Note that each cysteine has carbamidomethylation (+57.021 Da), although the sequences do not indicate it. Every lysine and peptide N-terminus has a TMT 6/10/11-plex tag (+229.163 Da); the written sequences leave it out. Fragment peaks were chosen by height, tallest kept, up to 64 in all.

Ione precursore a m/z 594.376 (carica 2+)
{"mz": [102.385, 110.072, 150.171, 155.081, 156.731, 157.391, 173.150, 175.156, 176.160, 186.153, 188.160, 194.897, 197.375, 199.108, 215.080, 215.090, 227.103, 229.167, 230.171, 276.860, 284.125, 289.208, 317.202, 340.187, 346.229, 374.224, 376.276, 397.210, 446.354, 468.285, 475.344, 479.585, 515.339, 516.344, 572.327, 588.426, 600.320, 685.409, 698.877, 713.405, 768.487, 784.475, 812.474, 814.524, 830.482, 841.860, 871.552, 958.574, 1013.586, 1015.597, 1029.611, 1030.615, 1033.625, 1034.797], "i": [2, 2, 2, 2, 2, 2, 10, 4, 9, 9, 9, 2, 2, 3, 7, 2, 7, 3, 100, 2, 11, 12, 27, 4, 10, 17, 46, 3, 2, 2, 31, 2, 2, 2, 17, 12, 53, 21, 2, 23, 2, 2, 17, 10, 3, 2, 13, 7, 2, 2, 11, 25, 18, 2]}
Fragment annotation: y1 +K (376.276); y2 +V (475.344); y3 +I (588.426); y5 +PE (814.524); y6 +G (871.552); b1 +S (317.202); b2 +G (374.224); b4 +PE (600.320); b5 +I (713.405); b6 +V (812.474); a1 (289.208); a2 (346.229); a4 (572.327); a5 (685.409); a6 (784.475); internal-GP (155.081); internal-PE-CO (199.108); internal-PE (227.103); internal-GPE (284.125); internal-PEI (340.187); internal-GPEI (397.210); tag ion (230.171)
Peptide: SGPEIVK
Match confidence: 0.65
Competing matches: SGPELVK (0.30)
Observed mass: 1186.737 Da

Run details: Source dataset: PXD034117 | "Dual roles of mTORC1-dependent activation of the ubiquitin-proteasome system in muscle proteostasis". The sample analysed here came from Mus musculus. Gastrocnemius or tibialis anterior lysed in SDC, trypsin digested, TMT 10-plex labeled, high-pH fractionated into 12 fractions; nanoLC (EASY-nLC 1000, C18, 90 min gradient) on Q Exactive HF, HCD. Proteolytic enzyme: trypsin. MS/MS acquired on Q Exactive HF.